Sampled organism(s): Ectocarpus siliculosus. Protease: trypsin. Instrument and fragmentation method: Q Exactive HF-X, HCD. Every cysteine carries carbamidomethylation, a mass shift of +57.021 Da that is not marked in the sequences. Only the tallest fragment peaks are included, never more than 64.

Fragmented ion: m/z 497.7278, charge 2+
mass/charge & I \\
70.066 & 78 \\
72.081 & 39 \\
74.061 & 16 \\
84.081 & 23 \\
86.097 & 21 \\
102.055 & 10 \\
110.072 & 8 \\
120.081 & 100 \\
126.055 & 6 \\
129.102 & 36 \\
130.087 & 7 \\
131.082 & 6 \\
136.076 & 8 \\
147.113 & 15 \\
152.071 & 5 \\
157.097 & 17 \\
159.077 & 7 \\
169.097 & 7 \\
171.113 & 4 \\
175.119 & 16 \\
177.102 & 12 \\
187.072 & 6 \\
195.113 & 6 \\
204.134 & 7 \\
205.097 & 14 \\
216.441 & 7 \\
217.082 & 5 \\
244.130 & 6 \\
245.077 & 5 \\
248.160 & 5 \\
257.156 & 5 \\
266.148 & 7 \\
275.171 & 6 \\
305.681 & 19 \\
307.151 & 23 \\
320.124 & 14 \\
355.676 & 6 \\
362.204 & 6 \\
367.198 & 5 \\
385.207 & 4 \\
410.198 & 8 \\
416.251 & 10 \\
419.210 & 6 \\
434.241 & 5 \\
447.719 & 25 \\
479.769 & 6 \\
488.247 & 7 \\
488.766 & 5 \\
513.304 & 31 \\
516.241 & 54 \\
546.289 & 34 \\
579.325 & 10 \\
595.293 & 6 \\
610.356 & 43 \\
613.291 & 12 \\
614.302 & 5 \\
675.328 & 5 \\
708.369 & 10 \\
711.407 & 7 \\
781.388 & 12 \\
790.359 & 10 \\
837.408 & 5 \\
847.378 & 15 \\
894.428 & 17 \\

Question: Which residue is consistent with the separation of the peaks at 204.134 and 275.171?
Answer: gap=71.037; residue=alanine (A); residue mass=71.037

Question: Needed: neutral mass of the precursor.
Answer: Mass (neutral) 993.441 Da, computed as (m/z − 1.00728) × 2.

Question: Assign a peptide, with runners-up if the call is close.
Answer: FGDEPSSAGK
Posterior probability: 99%

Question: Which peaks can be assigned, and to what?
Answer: F immonium at 120.081 | P immonium at 70.066 | y1-18 at 129.102 | y6 at 546.289 | K-17 immonium at 84.081 | y9 at 847.378 | y1 at 147.113 | b3 at 320.124 | b2 at 205.097 | a2 at 177.102 | E immonium at 102.055 | y8 at 790.359 | y2 at 204.134 | y1-17 at 130.087 | y3 at 275.171 | y4 at 362.204 | y7 at 675.328
Another precursor seems to contribute: KDSGGAPPATPPPATK (3+), giving b2 at 244.130 | y2 at 248.160 | y4 at 416.251 | y5 at 513.304 | b6 at 516.241 | y6 at 610.356 | b7 at 613.291 | y7 at 711.407 | b9 at 781.388